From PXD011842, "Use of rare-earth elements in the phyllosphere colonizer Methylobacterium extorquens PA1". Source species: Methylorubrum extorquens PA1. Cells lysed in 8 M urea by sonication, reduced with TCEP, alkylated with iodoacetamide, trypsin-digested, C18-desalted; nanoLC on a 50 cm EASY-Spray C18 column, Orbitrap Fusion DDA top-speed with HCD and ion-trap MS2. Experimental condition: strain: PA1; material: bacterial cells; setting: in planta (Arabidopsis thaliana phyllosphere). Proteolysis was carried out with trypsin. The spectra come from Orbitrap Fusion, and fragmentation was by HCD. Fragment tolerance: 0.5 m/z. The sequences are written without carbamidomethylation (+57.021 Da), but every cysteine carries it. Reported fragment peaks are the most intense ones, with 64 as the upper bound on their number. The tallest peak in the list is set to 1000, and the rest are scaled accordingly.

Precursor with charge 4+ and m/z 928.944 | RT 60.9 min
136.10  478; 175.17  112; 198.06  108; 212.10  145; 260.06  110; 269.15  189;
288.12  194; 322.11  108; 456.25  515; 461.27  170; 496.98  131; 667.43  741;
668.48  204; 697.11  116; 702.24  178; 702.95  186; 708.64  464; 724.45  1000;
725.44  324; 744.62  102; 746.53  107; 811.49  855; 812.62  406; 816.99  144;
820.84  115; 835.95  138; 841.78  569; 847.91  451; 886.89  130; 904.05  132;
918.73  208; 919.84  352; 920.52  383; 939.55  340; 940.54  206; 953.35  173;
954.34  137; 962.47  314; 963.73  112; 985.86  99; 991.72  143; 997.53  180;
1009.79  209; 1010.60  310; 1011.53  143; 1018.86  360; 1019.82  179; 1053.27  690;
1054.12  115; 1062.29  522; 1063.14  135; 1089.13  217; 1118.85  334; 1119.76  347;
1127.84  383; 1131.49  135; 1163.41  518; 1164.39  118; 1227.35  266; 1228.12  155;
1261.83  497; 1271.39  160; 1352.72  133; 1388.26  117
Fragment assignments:
ion	m/z
y7+	724.45
y8+	811.49
y6+	667.43
b18-H2O++	1053.27
b18++	1062.29
b20++	1163.41
y4+	456.25
b22-H2O++	1261.83
immonium Y	136.10
b18+++	708.64
y8+ M+1	812.62
b19++	1127.84
b17++	1018.86
y9+	939.55
b30+++ or b19-H2O++	1118.85
y7+ M+1	725.44
y10+	1010.60
b21++	1227.35
b15++	918.73
y9+ M+1	940.54
y6+ M+1	668.48
y2+	288.12
y10+ M+1	1011.53
b11+	1352.72
y1+	175.17
Top candidate: FDRVYGQQQVMAHQM(+15.99)SISMAQSYAQSGPNPALR (confidence 50%) / FDRVYGQQQVM(+15.99)AHQMSISMAQSYAQSGPNPALR (confidence 35%) / FDRVYGQQQVMAHQMSISM(+15.99)AQSYAQSGPNPALR (confidence 10%)
Source protein: DUF305 domain-containing protein (BK022_10350, A0A1S1P4X6)
Neutral mass: 3711.747 Da